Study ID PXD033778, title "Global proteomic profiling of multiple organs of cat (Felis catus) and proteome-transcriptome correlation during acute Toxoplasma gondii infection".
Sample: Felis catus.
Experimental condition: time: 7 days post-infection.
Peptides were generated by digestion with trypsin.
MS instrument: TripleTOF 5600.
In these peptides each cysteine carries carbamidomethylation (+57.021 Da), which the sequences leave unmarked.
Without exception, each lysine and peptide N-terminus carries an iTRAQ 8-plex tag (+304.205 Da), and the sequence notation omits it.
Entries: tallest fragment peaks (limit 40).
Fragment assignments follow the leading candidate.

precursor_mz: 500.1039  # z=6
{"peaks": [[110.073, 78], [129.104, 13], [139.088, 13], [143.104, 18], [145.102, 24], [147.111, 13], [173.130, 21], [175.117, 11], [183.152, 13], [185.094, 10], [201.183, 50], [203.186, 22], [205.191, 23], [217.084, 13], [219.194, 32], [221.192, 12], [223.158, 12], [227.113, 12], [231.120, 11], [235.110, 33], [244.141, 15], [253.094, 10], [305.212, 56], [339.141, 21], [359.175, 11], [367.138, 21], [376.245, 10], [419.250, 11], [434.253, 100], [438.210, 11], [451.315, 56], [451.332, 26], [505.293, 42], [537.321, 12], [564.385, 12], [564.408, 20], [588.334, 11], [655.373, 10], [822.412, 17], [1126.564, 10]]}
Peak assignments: 451.32 -> y1+; 564.41 -> y2+; 434.25 -> b1+; 505.29 -> b2+; 822.41 -> b5+; 588.33 -> b3-H2O+; 367.14 -> int GGDH; 110.07 -> imm. H; 305.21 -> intact tag
Possible peptides:
#1 EATTDFTVDSRPLTQVGGDHIK (prob. 60%)